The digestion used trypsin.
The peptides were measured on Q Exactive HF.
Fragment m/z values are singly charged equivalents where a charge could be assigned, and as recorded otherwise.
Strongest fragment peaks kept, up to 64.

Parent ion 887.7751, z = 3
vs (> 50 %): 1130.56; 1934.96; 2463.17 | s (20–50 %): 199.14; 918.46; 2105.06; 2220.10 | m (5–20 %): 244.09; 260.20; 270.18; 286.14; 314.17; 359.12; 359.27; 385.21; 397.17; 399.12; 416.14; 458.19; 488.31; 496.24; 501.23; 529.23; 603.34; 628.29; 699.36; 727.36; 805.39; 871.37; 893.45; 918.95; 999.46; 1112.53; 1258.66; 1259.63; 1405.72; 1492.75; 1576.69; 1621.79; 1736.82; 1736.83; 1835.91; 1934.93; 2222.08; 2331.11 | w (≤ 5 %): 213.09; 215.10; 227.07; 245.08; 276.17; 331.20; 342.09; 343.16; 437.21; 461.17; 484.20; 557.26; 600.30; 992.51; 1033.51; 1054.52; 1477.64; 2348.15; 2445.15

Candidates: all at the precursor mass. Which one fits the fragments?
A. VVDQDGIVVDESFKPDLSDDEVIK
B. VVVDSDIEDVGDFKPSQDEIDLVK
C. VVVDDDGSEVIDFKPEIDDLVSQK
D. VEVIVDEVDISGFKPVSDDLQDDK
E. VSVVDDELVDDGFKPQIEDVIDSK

A: VVDQDGIVVDESFKPDLSDDEVIK.

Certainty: confident
Peak annotations: 260.20 y(2), 359.27 y(3), 488.31 y(4), 603.34 y(5), 805.39 y(7), 1033.51 y(9), 1130.56 y(10), 1258.66 y(11), 1405.72 y(12), 1492.75 y(13), 1621.79 y(14), 1736.82 y(15), 1835.91 y(16), 1934.96 y(17), 2105.06 y(19), 2220.10 y(20), 2348.15 y(21), 2463.17 y(22), 199.14 b(2), 314.17 b(3), 557.26 b(5), 727.36 b(7), 2331.11 y(21)-17, 2445.15 y(22)-18, 213.09 int. PD, 215.10 int. VD, 227.07 int. DE-18, 244.09 int. DQ, 245.08 int. DE, 270.18 int. GIV, 276.17 int. FK, 286.14 int. DGI, 343.16 int. VDQ, 359.12 int. DQD, 385.21 int. DGIV, 416.14 int. DQDG, 458.19 int. VDQD